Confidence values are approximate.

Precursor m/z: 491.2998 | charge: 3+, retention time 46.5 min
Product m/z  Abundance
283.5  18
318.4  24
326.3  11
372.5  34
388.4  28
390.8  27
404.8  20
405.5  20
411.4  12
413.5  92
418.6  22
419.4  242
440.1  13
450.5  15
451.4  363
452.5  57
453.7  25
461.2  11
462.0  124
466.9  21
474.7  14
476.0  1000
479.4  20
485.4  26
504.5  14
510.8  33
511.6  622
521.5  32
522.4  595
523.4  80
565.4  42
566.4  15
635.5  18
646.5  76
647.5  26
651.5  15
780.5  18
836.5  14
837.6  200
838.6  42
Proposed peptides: {"[+304.2071]-AFQEGIAK[+304.2071]": 0.99}
PTMs: a TMTpro tag on the N-terminus and a TMTpro tag on K8
Mass error: +5.7 ppm
Matched intensity: 54%
Bonds covered: 4 of 7
Neutral mass: 1470.878 Da
Order not shown by the fragments: A1-E4
Peak assignments: y3++ = 318.4; b4++ = 390.8; b5++ = 419.4; y1+ = 451.4; y1+ 13C = 452.5; prec-H2O+++ = 485.4; b7++ = 511.6; y2+ = 522.4; b4+ = 780.5; b5+ = 837.6; b5+ 13C = 838.6

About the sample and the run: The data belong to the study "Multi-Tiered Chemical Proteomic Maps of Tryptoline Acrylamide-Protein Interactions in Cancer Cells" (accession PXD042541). The sample under study is from Homo sapiens. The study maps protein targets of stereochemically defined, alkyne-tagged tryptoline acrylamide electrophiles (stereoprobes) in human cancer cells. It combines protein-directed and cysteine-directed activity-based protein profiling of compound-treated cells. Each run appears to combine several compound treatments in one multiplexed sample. Sample conditions: strain: Ramos; material: cells. The peptides result from digestion with trypsin. Fragmentation type: CID. The fragment scans are low resolution (about ±0.5 m/z).